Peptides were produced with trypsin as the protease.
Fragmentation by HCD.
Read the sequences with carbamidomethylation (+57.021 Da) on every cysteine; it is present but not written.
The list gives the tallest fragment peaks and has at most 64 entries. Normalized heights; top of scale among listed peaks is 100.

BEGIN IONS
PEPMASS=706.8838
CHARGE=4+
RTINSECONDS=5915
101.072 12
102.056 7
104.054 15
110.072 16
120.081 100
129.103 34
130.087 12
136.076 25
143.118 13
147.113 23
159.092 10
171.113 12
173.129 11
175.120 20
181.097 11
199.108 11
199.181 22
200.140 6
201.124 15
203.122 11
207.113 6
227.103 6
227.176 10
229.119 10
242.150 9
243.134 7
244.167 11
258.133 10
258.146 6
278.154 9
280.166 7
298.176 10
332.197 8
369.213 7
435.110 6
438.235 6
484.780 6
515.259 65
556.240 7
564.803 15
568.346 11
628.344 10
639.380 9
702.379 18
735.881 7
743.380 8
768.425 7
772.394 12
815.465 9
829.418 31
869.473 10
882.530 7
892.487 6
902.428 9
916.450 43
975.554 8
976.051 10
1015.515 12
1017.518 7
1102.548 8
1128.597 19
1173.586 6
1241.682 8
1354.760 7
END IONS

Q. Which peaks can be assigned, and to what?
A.
175.120: y1+
515.259: y4+
258.133: y4++
628.344: y5+
772.394: y7+
829.418: y8+
916.450: y9+
1015.515: y10+
1102.548: y11+
1173.586: y12+
735.881: y15++
227.176: b2+
882.530: b8+
1128.597: b10+
564.803: b10++
1241.682: b11+
1354.760: b12+
768.425: b14-NH3++
199.181: a2+
702.379: parent-H2O++++
258.146: internal-VAS
280.166: internal-PTV-H2O
298.176: internal-PTV
369.213: internal-PTVA
101.072: imm(Q)
102.056: imm(E)
104.054: imm(M)

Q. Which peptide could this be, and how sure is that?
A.
- LIKEPTSLMDILPTVASVSGGSLPQDR (confidence 0.99)